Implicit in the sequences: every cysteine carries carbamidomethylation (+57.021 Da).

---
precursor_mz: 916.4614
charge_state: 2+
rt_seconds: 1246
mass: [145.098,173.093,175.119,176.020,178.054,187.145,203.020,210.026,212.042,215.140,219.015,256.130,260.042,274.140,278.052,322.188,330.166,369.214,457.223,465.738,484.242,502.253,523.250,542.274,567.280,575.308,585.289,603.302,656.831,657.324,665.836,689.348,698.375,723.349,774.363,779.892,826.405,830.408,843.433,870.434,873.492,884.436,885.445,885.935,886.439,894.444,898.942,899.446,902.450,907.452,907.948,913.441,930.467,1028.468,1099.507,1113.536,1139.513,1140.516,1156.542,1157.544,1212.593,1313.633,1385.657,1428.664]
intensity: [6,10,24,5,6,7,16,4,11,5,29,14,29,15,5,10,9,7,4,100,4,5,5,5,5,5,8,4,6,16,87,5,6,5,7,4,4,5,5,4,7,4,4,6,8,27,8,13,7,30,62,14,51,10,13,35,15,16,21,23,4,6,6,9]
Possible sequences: {"TATIDTLADSHNNRFR": "99%"}
Molecular formula: C76H122N26O27
Measured neutral mass: 1830.908 Da
Residues whose order the peaks leave open: T1-A2, L7-A8, H11-R14
Explained peaks:
175.119: y1
322.188: y2
843.433: y6
930.467: y7
523.250: y8(2+)
665.836: y11(2+)
723.349: y12(2+)
779.892: y13(2+)
830.408: y14(2+)
173.093: b2
274.140: b3
502.253: b5
603.302: b6
902.450: b9
575.308: y4-NH3
689.348: y5-NH3
826.405: y6-NH3
913.441: y7-NH3
1028.468: y8-NH3
1099.507: y9-NH3
1212.593: y10-NH3
1313.633: y11-NH3
656.831: y11-H2O(2+)
657.324: y11-NH3(2+)
1428.664: y12-NH3
256.130: b3-H2O
369.214: b4-H2O
484.242: b5-H2O
585.289: b6-H2O
698.375: b7-H2O
884.436: b9-H2O
145.098: a2
907.452: prec-H2O(2+)
907.948: prec-NH3(2+)
187.145: internal-TI-CO
215.140: internal-TI
330.166: internal-TID
885.445: b9-H2O+i

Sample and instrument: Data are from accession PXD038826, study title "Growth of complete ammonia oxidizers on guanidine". The biological source of the sample is Candidatus Nitrospira inopinata. Peptides were generated by digestion with trypsin. Acquired on Q Exactive HF with HCD.